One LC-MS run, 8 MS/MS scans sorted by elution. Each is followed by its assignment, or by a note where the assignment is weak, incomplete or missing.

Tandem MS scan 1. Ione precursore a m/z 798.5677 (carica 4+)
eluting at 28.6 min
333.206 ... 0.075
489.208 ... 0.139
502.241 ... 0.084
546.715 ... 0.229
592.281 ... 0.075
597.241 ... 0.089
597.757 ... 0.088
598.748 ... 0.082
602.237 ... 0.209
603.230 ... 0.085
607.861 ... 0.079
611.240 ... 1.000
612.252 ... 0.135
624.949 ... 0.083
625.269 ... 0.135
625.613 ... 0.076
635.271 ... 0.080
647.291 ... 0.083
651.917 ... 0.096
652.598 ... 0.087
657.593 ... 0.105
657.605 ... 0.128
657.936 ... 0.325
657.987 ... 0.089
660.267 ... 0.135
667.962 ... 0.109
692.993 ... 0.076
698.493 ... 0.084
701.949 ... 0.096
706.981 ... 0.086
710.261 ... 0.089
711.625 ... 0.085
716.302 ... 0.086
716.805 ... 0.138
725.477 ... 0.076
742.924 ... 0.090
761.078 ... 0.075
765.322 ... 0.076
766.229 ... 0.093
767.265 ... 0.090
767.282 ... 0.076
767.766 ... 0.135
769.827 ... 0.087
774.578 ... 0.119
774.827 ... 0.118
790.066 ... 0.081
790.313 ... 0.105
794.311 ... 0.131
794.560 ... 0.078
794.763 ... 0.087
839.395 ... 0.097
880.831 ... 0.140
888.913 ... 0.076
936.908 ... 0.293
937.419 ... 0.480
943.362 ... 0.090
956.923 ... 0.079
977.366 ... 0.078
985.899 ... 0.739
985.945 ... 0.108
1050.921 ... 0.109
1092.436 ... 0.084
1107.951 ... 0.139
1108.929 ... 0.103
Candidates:
  GHHVTDSENDEPLNLNAS[Phospho]DSES[Phospho]EELHR [40%]
  GHHVTDSENDEPLNLNAS[Phospho]DS[Phospho]ESEELHR [30%]
  GHHVTDSENDEPLNLNASDS[Phospho]ES[Phospho]EELHR [20%]
Localization is not certain.
Annotated peaks (best match): [(489.208, "b9++"), (546.715, "b10++"), (602.237, "b11-H2O++"), (611.240, "b11++"), (647.291, "b6+"), (657.605, "y16+++"), (716.302, "b13++"), (716.805, "b13++ iso1"), (767.265, "y12++"), (767.766, "y12++ iso1"), (774.827, "y13-H3PO4++"), (794.311, "parent-NH3++++"), (794.560, "parent-NH3++++ iso1"), (880.831, "y14++"), (936.908, "y16-H3PO4++"), (956.923, "b18-H3PO4++"), (977.366, "y16-NH3++"), (985.899, "y16++"), (1092.436, "b10+"), (1107.951, "y18++")]

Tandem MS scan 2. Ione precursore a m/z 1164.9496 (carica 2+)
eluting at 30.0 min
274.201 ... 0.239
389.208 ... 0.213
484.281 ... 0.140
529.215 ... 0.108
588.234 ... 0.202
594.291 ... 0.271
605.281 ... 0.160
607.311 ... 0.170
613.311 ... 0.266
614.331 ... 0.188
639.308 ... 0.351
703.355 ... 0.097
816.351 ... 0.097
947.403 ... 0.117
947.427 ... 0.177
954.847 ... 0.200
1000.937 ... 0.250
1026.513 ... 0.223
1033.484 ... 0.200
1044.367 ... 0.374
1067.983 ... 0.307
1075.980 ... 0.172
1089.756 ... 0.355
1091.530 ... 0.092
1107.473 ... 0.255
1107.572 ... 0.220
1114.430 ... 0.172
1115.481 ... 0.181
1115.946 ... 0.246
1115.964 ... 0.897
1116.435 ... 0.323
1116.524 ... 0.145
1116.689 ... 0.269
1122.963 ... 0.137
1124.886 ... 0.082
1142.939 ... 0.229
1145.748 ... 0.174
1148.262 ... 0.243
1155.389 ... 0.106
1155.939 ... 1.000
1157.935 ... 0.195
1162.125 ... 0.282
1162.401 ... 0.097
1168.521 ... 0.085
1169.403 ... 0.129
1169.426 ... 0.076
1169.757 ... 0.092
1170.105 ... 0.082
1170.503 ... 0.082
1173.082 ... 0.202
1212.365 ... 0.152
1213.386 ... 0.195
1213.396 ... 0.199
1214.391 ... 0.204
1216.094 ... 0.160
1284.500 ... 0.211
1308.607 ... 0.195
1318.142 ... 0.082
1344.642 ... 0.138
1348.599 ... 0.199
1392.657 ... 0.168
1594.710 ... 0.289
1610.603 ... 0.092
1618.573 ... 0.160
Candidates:
  LQELESC[Carbamidomethyl]SGLGS[Phospho]TS[Phospho]DDTDVR [40%]
  LQELESC[Carbamidomethyl]SGLGS[Phospho]T[Phospho]SDDTDVR [20%]
  LQELESC[Carbamidomethyl]SGLGST[Phospho]S[Phospho]DDTDVR [20%]
Localization is not certain.
Annotated peaks (best match): [(389.208, "y3+"), (605.281, "y5+"), (613.311, "b5+"), (947.403, "b8+"), (1044.367, "y18++"), (1115.946, "parent-H3PO4++"), (1155.939, "parent-H2O++"), (1212.365, "y10+"), (1284.500, "y12-H3PO4+"), (1618.573, "y15-H3PO4+")]

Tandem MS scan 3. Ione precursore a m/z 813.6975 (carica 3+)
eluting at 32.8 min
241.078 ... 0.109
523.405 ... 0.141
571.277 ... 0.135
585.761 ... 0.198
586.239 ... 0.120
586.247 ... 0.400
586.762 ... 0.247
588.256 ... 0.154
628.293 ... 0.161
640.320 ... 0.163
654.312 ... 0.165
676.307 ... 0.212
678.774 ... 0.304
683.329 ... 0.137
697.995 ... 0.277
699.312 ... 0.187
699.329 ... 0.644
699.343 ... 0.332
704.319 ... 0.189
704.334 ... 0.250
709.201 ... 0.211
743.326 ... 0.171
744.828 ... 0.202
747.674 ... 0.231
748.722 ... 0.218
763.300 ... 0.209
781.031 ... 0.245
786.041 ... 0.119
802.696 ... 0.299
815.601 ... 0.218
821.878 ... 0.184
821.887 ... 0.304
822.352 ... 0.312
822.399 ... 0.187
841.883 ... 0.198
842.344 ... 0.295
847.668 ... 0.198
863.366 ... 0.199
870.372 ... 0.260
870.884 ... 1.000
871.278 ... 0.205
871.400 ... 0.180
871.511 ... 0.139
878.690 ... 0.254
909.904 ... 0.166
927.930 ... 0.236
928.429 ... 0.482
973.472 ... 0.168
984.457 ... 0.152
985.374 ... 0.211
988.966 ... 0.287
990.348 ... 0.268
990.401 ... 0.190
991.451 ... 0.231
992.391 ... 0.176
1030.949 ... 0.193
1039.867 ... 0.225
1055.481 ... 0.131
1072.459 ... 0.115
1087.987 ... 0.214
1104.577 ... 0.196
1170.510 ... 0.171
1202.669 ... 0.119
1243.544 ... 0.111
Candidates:
  AEEQQLPPPLS[Phospho]PPSPST[Phospho]PNHR [35%]
  AEEQQLPPPLS[Phospho]PPS[Phospho]PSTPNHR [25%]
  AEEQQLPPPLS[Phospho]PPSPS[Phospho]TPNHR [20%]
Localization is not certain.
Annotated peaks (best match): [(586.247, "b5+"), (676.307, "y12-H3PO4++"), (699.329, "b6+"), (781.031, "parent-H3PO4+++"), (821.887, "y15-H3PO4++"), (822.352, "y14++"), (870.884, "y15++"), (973.472, "b9-NH3+"), (991.451, "y17++"), (1055.481, "y18++"), (1072.459, "y9+")]

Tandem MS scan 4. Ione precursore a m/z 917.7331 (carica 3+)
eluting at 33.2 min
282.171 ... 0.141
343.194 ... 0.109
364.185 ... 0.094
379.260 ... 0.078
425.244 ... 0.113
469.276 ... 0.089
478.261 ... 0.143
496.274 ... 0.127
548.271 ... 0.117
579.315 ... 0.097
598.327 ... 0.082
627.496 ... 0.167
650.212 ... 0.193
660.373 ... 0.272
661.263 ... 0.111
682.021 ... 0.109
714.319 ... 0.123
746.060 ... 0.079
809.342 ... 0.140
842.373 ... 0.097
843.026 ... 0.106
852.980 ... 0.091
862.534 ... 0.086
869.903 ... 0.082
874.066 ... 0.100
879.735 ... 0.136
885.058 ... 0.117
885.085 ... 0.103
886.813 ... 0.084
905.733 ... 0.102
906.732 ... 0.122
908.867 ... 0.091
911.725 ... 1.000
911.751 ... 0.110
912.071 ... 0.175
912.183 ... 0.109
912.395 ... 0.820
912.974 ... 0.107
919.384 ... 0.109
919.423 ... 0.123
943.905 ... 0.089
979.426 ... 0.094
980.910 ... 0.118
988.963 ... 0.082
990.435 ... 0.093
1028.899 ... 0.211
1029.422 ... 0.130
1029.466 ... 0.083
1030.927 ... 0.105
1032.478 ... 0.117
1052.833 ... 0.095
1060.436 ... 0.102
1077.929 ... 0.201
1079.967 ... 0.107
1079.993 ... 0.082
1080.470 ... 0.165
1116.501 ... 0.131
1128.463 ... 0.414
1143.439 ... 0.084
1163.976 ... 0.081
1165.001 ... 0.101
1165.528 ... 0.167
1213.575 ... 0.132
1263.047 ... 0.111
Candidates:
  EPVVATVALTEARDS[Phospho]DSS[Phospho]DTDEKR [35%]
  EPVVATVALTEARDS[Phospho]DS[Phospho]SDTDEKR [20%]
  EPVVATVALTEARDS[Phospho]DSSDT[Phospho]DEKR [15%]
Localization is not certain.
Annotated peaks (best match): [(425.244, "b4+"), (478.261, "b5-H2O+"), (496.274, "b5+"), (579.315, "b6-H2O+"), (650.212, "y10++"), (660.373, "b13-H2O++"), (809.342, "y21+++"), (842.373, "y22+++"), (911.725, "parent-H2O+++"), (912.071, "parent-NH3+++"), (919.423, "y8-H3PO4+"), (943.905, "y16-H3PO4++"), (979.426, "y17-H3PO4++"), (1077.929, "y18++"), (1128.463, "y19++"), (1163.976, "y20++"), (1263.047, "y22++")]

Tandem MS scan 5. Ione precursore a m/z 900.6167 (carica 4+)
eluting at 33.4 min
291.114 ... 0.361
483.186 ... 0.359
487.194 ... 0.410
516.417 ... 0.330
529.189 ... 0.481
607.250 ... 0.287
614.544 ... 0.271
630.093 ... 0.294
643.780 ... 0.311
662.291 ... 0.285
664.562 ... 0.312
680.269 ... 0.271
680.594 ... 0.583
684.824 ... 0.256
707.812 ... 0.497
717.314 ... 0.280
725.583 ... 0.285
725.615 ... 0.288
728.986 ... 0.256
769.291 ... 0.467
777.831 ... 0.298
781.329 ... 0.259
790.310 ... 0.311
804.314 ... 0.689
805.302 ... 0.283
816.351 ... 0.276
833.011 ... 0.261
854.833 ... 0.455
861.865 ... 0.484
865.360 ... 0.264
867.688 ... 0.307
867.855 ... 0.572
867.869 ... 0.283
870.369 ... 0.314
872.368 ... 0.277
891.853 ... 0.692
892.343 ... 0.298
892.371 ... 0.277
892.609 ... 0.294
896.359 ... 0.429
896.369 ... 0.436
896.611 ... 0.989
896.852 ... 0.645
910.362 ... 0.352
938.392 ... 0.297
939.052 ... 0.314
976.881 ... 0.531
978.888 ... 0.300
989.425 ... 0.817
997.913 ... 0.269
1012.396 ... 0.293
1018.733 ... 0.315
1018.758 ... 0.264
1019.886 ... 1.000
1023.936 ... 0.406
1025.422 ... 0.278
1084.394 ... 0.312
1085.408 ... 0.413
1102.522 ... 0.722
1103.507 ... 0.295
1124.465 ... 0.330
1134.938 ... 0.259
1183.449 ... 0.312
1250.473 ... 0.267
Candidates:
  DPDSNPYSLLDNTESDQTADTDASESHHS[Phospho]TNR [25%]
  DPDSNPYSLLDNTESDQTADTDASES[Phospho]HHSTNR [25%]
  DPDSNPYSLLDNTESDQTADTDAS[Phospho]ESHHSTNR [15%]
  DPDSNPYSLLDNTESDQTADT[Phospho]DASESHHSTNR [15%]
Localization is not certain.
Annotated peaks (best match): [(529.189, "b5+"), (662.291, "y12-H3PO4++"), (680.269, "y18+++"), (804.314, "y14++"), (854.833, "y15++"), (896.359, "parent-NH3++++"), (896.611, "parent-NH3++++ iso1"), (910.362, "y16-NH3++"), (989.425, "b9+"), (1019.886, "y18++"), (1084.394, "y19++"), (1102.522, "b10+"), (1134.938, "y20++"), (1183.449, "y21-NH3++")]

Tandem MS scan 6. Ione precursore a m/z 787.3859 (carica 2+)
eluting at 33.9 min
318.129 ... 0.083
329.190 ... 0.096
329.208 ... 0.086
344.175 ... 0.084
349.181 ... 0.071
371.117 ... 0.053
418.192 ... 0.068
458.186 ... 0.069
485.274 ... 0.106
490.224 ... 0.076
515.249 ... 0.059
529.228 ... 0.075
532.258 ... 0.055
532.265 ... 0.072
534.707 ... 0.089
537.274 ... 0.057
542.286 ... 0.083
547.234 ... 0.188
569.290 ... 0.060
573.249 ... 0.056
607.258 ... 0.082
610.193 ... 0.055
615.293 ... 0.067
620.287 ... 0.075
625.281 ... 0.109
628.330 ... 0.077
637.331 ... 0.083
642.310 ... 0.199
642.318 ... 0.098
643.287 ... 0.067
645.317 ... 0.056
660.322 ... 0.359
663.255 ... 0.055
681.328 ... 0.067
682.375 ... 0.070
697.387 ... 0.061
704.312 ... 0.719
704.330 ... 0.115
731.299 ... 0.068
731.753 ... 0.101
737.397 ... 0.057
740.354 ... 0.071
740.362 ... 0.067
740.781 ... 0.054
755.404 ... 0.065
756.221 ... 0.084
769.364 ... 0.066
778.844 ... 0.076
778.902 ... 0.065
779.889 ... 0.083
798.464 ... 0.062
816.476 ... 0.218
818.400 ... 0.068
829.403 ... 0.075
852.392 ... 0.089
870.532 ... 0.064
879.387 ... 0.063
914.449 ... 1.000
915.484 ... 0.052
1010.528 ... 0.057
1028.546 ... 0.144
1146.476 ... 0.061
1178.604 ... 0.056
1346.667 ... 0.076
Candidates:
  TQSTEIPLPPAS[Phospho]PR [90%]
Cleavages seen: 5 of 13; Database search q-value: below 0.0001
Annotated peaks: [(318.129, "STE internal"), (418.192, "b4+"), (529.228, "b5-H2O+"), (547.234, "b5+"), (607.258, "y5+"), (642.310, "b6-H2O+"), (643.287, "b6-NH3+"), (660.322, "b6+"), (704.312, "y6+"), (816.476, "y8-H3PO4+"), (914.449, "y8+")]

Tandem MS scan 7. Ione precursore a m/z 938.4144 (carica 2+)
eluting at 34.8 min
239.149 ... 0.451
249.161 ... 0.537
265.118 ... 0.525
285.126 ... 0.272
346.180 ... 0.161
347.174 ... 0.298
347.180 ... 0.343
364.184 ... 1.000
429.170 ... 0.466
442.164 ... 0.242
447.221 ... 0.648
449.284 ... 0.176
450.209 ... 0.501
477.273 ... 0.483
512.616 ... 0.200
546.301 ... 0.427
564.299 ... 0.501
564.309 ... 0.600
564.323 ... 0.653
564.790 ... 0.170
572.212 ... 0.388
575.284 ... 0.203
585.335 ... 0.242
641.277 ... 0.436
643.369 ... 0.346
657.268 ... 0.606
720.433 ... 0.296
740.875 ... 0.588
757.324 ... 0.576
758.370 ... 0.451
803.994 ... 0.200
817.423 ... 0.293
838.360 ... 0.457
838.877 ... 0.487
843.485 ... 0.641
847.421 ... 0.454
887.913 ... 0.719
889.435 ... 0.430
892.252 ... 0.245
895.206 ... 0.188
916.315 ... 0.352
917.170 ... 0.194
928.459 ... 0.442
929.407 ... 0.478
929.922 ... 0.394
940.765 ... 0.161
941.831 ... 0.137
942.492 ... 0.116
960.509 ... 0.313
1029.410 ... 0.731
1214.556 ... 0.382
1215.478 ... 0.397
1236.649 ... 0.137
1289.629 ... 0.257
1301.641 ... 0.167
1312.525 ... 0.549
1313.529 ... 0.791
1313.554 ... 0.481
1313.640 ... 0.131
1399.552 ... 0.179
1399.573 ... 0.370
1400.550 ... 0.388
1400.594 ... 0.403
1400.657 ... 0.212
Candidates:
  VTYLSPDAIEDTES[Phospho]QK [95%]
  VTYLSPDAIEDT[Phospho]ESQK [5%]
Localization is not certain.
Cleavages seen: 8 of 15; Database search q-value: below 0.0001
Annotated peaks (best match): [(346.180, "b3-H2O+"), (364.184, "b3+"), (442.164, "y3+"), (477.273, "b4+"), (546.301, "b5-H2O+"), (564.299, "b5+"), (641.277, "PDAIED internal"), (758.370, "b7-H2O+"), (838.360, "y14++"), (847.421, "b8+"), (889.435, "parent-H3PO4++"), (916.315, "y7+"), (929.407, "parent-H2O++"), (929.922, "parent-NH3++"), (942.492, "b9-H2O+"), (960.509, "b9+"), (1029.410, "y8+"), (1214.556, "y11-H3PO4+"), (1215.478, "y10+"), (1312.525, "y11+"), (1313.529, "y11+ iso1"), (1399.573, "y12+")]

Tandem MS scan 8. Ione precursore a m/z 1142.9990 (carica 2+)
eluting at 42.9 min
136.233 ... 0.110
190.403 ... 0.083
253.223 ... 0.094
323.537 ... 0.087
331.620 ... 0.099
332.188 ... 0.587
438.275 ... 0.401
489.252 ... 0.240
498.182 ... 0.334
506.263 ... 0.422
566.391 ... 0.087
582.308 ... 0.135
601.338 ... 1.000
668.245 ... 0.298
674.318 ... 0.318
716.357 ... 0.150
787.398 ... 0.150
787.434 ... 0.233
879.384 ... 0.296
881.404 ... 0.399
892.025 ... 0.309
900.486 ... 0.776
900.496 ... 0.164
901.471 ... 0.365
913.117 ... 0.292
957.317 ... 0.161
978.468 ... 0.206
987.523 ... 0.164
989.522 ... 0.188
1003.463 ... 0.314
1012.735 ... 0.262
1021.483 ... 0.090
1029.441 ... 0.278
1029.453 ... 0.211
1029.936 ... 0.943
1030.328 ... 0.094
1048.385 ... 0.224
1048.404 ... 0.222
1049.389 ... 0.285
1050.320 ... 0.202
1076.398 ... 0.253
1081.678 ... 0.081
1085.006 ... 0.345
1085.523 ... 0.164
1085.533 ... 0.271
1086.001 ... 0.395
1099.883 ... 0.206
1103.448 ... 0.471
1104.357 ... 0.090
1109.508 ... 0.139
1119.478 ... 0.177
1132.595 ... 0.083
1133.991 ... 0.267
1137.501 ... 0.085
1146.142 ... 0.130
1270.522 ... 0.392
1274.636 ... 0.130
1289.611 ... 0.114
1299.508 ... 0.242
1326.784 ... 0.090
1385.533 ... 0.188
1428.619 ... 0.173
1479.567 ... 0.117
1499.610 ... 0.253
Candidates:
  INPIYDALSYSS[Phospho]PSDSYQGK [80%]
Annotated peaks: [(332.188, "y3+"), (438.275, "b4+"), (601.338, "b5+"), (716.357, "b6+"), (787.398, "b7+"), (881.404, "y8+"), (900.486, "b8+"), (987.523, "b9+"), (1029.441, "y18++"), (1048.404, "y9+"), (1133.991, "parent-H2O++"), (1385.533, "y12+")]

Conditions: Sample origin: Homo sapiens. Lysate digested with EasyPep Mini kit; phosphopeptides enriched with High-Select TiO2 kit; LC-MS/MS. The sample: strain: HEK293T; material: cell lysate; extract: TiO2 phosphopeptide enrichment; genotype: GFP only (control). Digestion: trypsin.